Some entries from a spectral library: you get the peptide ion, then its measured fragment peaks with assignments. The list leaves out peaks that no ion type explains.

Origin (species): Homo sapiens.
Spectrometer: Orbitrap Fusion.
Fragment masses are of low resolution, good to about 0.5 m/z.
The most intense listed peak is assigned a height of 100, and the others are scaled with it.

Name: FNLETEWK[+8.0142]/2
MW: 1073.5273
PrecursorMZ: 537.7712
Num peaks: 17
137.1 37 y1-H2O
155.1 28 y1
159.0 37 immonium W
234.1 20 a2
245.1 37 b2-NH3
262.0 73 b2
324.2 20 y2-NH3
341.2 100 y2
452.2 16 y3-H2O
571.3 51 y4
572.2 13 y4 isotope
682.3 16 y5-H2O
700.3 31 y5
813.4 50 y6
814.4 24 y6 isotope
910.3 17 y7-NH3
927.4 20 y7
Probability correct: 99%

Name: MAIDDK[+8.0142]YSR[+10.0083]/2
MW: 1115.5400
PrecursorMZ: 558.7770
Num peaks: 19
136.1 25 immonium Y
167.0 16 y1-H2O
175.1 74 a2
185.1 47 y1
203.1 42 b2
272.1 21 y2
286.1 18 y4²⁺
316.2 16 b3
401.4 26 y6²⁺
435.3 29 y3
493.3 32 y8²⁺
571.3 48 y4
686.4 53 y5
801.4 100 y6
802.3 34 y6 isotope
914.4 52 y7
915.4 17 y7 isotope
985.5 33 y8
986.5 22 y8 isotope
Probability correct: 99%

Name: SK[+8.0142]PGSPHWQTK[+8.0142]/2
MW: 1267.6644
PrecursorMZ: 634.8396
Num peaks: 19
137.1 100 y1-H2O
155.0 14 y1
224.1 13 b2
256.2 7 y2
384.1 7 y3
402.9 8 y6²⁺
446.3 8 y7²⁺
523.2 35 y9²⁺
570.4 15 y4
626.0 21 parent-H2O²⁺
786.4 5 y6-H2O
804.4 15 y6
805.3 9 y6 isotope
873.4 5 y7-H2O
891.4 9 y7
948.4 8 y8
1028.5 5 y9-NH3
1045.5 51 y9
1046.5 18 y9 isotope
Probability correct: 99%

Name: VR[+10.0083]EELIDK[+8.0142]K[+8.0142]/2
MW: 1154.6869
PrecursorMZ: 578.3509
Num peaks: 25
137.2 100 y1-H2O
155.1 34 y1
248.1 3 b2-H2O
249.1 6 b2-NH3
266.1 4 b2
273.2 12 y2-H2O
291.2 45 y2
395.2 2 b3
406.3 6 y3
506.4 3 b4-H2O
524.3 13 b4
525.2 3 b4 isotope
569.5 19 parent-H2O²⁺
619.3 3 b5-H2O
637.3 20 b5
638.3 8 b5 isotope
722.4 13 a6
732.4 2 b6-H2O
750.4 24 b6
751.4 13 b6 isotope
865.5 94 b7
866.4 59 b7 isotope
890.5 3 y7
1001.5 25 b8
1002.5 16 b8 isotope
Probability correct: 99%

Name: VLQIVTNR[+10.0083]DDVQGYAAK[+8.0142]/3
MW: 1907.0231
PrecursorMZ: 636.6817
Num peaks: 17
155.1 50 y1
185.1 100 a2
208.2 16 y2-H2O
213.1 39 b2
226.2 51 y2
297.1 35 y3
323.1 14 b3-H2O or y6²⁺
341.2 49 b3
460.2 10 y4
628.0 21 y11²⁺
645.3 17 y6
678.4 45 y12²⁺
727.9 68 y13²⁺
744.3 11 y7
784.5 86 y14²⁺
848.5 64 y15²⁺
1355.6 9 y12
Probability correct: 99%